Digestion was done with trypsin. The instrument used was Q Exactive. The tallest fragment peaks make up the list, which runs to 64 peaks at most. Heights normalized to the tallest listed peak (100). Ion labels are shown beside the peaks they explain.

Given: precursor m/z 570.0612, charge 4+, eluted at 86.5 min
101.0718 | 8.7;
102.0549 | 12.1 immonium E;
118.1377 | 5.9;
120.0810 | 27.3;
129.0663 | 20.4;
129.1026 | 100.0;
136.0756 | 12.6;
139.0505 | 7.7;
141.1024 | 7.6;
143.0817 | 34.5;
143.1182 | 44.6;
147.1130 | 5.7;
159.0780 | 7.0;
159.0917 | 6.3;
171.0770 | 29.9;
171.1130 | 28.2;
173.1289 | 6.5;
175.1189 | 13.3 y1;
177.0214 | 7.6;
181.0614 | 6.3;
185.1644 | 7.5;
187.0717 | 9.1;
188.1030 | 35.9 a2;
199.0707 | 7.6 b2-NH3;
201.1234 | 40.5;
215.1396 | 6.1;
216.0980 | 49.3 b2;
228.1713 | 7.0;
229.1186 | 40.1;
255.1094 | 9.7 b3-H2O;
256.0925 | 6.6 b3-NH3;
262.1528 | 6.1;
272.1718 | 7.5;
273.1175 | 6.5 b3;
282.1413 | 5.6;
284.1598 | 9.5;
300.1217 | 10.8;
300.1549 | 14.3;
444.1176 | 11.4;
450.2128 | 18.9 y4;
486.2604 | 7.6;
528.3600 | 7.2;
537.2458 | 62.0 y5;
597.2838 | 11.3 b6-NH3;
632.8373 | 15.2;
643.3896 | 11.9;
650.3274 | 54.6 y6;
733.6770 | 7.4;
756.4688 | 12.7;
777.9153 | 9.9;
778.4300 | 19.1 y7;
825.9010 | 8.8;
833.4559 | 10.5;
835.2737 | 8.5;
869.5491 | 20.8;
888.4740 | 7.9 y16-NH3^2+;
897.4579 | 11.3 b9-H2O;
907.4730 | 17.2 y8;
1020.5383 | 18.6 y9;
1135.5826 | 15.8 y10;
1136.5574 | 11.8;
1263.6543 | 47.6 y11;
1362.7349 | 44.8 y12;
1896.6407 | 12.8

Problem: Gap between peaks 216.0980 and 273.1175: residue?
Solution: The spacing of 57.0195 matches glycine (G), whose residue mass is 57.0215.

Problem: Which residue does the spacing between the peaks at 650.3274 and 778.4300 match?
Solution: Peak-to-peak difference 128.1026; matches lysine (K), residue mass 128.0950.

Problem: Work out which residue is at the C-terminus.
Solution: Arginine (R)

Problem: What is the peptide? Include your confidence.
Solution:
  NTGIVETSIVKDIEKLSSGMR (secure)